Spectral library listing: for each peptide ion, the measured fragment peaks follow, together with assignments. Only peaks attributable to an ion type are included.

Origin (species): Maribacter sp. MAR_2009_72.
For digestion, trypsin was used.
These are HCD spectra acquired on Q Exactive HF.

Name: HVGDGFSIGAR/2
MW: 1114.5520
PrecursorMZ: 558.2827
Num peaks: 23
86.097 2 immonium L/I
110.071 84 immonium H
158.092 3 y1-NH3
175.119 5 y1
209.139 100 a2
237.134 60 b2
276.146 4 b3-H2O
286.151 2 y3-NH3
294.157 2 b3
303.177 3 y3
399.234 2 y4-NH3
409.184 6 b4
416.260 2 y4
503.293 4 y5
549.277 4 precursor-H2O^2
650.358 1 y6
707.382 28 y7
822.406 5 y8
861.423 2 y9-H2O
862.407 2 y9-NH3
879.430 93 y9
960.478 1 y10-H2O
978.497 33 y10
Estimated probability: 99%

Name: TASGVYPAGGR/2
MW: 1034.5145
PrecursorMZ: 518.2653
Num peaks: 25
72.081 22 immonium V
74.061 12 a1
136.076 12 immonium Y
145.097 70 a2
173.092 60 b2
175.118 6 y1
226.119 7 int. PAG
229.129 11 y5^2
242.114 5 b3-H2O
244.129 18 int. SGV
260.124 7 b3
299.136 15 b4-H2O
310.661 10 y6^2
315.168 5 int. ASGV
317.146 9 b4
360.198 4 y4
388.220 7 a5
398.203 11 b5-H2O
416.214 6 b5
440.227 5 y5-NH3
457.252 100 y5
620.316 82 y6
719.383 9 y7
776.403 26 y8
863.436 46 y9
Estimated probability: 99%